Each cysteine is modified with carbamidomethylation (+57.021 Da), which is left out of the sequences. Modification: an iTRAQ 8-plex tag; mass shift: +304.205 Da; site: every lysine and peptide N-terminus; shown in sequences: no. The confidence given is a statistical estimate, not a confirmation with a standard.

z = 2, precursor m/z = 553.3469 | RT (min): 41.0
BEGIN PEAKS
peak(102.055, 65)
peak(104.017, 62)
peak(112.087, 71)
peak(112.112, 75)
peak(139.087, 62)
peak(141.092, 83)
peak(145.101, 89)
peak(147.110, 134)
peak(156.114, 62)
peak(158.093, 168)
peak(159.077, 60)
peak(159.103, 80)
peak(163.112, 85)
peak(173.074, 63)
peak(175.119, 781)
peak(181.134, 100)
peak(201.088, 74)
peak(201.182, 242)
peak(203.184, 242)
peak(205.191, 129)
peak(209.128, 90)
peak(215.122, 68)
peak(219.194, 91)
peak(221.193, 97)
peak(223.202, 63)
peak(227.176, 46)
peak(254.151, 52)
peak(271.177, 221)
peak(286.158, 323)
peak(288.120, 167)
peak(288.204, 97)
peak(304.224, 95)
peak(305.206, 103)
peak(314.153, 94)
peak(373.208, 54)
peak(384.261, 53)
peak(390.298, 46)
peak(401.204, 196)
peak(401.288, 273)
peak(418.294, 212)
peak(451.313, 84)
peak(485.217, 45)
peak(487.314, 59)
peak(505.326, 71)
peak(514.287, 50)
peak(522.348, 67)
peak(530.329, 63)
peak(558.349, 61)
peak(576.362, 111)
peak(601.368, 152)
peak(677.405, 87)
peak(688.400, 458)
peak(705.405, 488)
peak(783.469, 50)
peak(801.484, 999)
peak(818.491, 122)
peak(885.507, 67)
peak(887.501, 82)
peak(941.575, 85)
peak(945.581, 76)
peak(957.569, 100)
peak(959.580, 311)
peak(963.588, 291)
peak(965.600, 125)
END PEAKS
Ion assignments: 175.119 y1; 288.204 y2; 401.288 y3; 530.329 y4; 601.368 y5; 688.400 y6; 418.294 b1; 505.326 b2; 576.362 b3; 705.405 b4; 818.491 b5; 158.093 y1-17; 271.177 y2-17; 384.261 y3-17; 487.314 b2-18; 558.349 b3-18; 390.298 a1; 288.120 SAE internal; 401.204 SAEI internal; 102.055 immonium E; 112.087 immonium R-17
Plausible peptides:
* LSAEILR: 99%
Formula: C42[13C]7H88N13[15N]O14
Theoretical neutral mass: 1104.6810 Da
Mass error: -1.6 ppm
Backbone bonds with an ion: 6 of 6
Protein match: Calcium-binding and coiled-coil domain-containing protein 1 (CALCOCO1, A0A452EX36)
Protein positions: 429-435
Taxon: Capra hircus
Measured neutral mass: 1104.679 Da

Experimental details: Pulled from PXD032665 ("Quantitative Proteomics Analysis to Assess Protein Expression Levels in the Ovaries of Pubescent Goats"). The sample was prepared from Capra hircus. Sample conditions: strain: Anhui white goat; material: ovary; itraq mix: prepubertal and pubertal ovaries. The proteins underwent trypsin digestion. The instrument was Q Exactive HF.